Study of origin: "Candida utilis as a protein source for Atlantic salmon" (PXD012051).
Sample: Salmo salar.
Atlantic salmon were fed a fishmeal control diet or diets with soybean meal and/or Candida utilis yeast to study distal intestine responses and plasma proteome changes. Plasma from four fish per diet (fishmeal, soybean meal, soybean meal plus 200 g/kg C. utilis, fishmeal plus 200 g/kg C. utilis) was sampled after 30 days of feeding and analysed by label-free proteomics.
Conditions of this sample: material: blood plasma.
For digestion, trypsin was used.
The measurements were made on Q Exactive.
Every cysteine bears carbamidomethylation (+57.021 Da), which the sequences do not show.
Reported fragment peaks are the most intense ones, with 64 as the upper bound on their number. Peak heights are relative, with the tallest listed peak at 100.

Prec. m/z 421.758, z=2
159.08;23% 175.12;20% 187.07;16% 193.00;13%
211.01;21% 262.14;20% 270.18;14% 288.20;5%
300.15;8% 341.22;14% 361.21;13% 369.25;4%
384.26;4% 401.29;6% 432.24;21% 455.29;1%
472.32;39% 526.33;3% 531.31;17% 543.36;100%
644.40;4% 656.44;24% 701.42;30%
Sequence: DAIAALIR
Conf.: 0.99
Mods: none
Chemical formula: C37H67N11O11
Calculated mass: 841.5022 Da
Explained intensity: 60%
Backbone bonds with an ion: 6 of 7
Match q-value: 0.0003
From protein: C3/C5 convertase (si:ch1073-280e3.1, A0A1S3NRD5)
Protein's organism: Salmo salar
Observed mass: 841.501 Da
Peaks accounted for:
175.12 → y1
288.20 → y2
401.29 → y3
472.32 → y4
543.36 → y5
656.44 → y6
187.07 → b2
300.15 → b3
384.26 → y3-NH3
455.29 → y4-NH3
526.33 → y5-NH3
159.08 → a2
369.25 → int. IAAL